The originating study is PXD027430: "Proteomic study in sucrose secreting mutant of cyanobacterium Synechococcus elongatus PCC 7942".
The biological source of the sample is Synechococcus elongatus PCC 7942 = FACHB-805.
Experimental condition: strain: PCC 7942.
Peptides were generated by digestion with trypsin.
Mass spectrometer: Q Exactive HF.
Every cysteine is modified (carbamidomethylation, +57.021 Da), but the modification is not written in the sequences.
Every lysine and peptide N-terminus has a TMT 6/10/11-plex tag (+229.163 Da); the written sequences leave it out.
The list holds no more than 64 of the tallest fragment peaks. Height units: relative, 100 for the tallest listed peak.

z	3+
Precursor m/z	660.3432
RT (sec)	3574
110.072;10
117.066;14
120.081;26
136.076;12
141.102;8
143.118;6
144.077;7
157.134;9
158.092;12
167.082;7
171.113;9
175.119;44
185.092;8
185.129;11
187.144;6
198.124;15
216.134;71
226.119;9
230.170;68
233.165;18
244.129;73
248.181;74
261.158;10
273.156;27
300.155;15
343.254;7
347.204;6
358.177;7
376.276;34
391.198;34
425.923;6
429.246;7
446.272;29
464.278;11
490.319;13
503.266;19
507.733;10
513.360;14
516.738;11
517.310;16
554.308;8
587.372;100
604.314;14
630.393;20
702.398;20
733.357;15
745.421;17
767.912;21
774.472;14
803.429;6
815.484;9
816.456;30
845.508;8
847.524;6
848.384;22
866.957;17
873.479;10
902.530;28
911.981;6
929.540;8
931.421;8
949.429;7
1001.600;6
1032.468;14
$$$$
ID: SGETEDTTIADLAVATR
Assignment confidence: 99%
Close rivals: -
PTMs: only the fixed ones
Monoisotopic mass: 1978.0058 Da
Precursor mass error: +1.0 ppm
Intensity explained: 31%
Protein match: Enolase (eno, Q31QJ8)
Measured neutral mass: 1978.008 Da
Residues whose order the peaks leave open: S1-E3, A15-T16
Fragment assignments:
158.09 y1-NH3
175.12 y1
230.17 cleaved tag
300.16 int(IAD)
347.20 y3
429.25 y4-NH3
446.27 y4
503.27 b3
517.31 y5
604.31 b4
630.39 y6
733.36 b5
745.42 y7
816.46 y8
848.38 b6
929.54 y9
931.42 b7-H2O
949.43 b7
1032.47 b8-H2O